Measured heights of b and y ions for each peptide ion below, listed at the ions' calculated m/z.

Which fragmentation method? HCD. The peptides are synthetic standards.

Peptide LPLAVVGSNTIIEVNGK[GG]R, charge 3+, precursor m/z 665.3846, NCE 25
175.119 : 5% y1
211.144 : 11% b2
294.664 : 2% y4(2+)
324.228 : 4% b3
344.198 : 4% y5(2+)
395.265 : 8% b4
408.720 : 5% y6(2+)
417.257 : 4% y2
465.262 : 27% y7(2+)
474.278 : 22% y3
494.334 : 19% b5
521.804 : 3% y8(2+)
588.321 : 58% y4
593.402 : 12% b6
650.424 : 4% b7
672.865 : 2% y11(2+)
687.390 : 53% y5
701.376 : 13% y12(2+)
737.456 : 3% b8
750.910 : 21% y13(2+)
800.444 : 16% y14(2+)
816.432 : 82% y6
835.963 : 13% y15(2+)
851.499 : 11% b9
892.505 : 9% y16(2+)
929.516 : 100% y7
941.031 : 3% y17(2+)
952.546 : 53% b10
1042.600 : 8% y8
1065.630 : 37% b11
1143.648 : 3% y9
1178.714 : 5% b12
1307.757 : 5% b13

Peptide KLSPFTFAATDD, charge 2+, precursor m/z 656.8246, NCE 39
134.045 : 42% y1
242.186 : 16% b2
249.072 : 100% y2
329.218 : 27% b3
337.697 : 3% b6(2+)
350.119 : 18% y3
421.157 : 4% y4
426.271 : 2% b4
573.340 : 10% b5
674.387 : 33% b6
821.456 : 35% b7
892.493 : 24% b8
963.530 : 12% b9

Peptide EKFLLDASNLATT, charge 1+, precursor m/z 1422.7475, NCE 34
258.145 : 63% b2
405.213 : 100% b3
518.297 : 68% b4
631.381 : 49% b5
746.408 : 49% b6
817.445 : 26% b7
904.477 : 24% b8
1018.520 : 38% b9
1131.604 : 29% b10
1202.642 : 15% b11

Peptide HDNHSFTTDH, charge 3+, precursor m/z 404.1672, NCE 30
156.077 : 100% y1
252.601 : 54% b4(2+)
253.093 : 45% b2
271.104 : 40% y2
296.117 : 43% b5(2+)
310.637 : 2% y5(2+)
367.136 : 34% b3
369.651 : 9% b6(2+)
372.151 : 26% y3
420.175 : 4% b7(2+)
422.683 : 3% y7(2+)
473.199 : 41% y4
504.195 : 19% b4
528.213 : 10% b9(2+)
591.227 : 9% b5
620.267 : 18% y5
707.299 : 15% y6

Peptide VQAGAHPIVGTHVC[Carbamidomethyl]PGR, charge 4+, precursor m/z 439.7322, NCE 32
175.119 : 13% y1
228.134 : 22% b2
232.140 : 2% y2
299.171 : 3% b3
329.193 : 44% y3
363.179 : 35% y6(2+)
398.213 : 11% y11(3+)
413.703 : 3% y7(2+)
442.214 : 15% y8(2+)
443.900 : 12% y12(3+)
486.586 : 13% y14(3+)
489.224 : 85% y4
491.748 : 59% y9(2+)
510.265 : 35% y15(3+)
548.290 : 16% y10(2+)
588.292 : 90% y5
596.816 : 100% y11(2+)
665.346 : 5% y12(2+)
725.351 : 28% y6
729.375 : 3% y14(2+)
826.399 : 8% y7
883.420 : 38% y8
982.489 : 38% y9
1095.573 : 6% y10
1192.625 : 8% y11

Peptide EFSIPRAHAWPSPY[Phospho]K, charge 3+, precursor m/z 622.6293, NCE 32
147.113 : 7% y1
277.118 : 8% b2
336.144 : 19% y5(2+)
364.150 : 7% b3
390.142 : 5% y2
429.183 : 4% y6(2+)
469.746 : 12% b8(2+)
487.195 : 75% y3
505.264 : 13% b9(2+)
574.227 : 25% y4
598.304 : 4% b10(2+)
646.830 : 4% b11(2+)
671.280 : 100% y5
695.327 : 64% y11(2+)
751.869 : 8% y12(2+)
795.385 : 52% y13(2+)
801.425 : 2% b7
857.359 : 14% y6
868.919 : 5% y14(2+)
928.396 : 5% y7
938.484 : 7% b8
1009.521 : 17% b9
1195.601 : 5% b10
1389.646 : 2% y11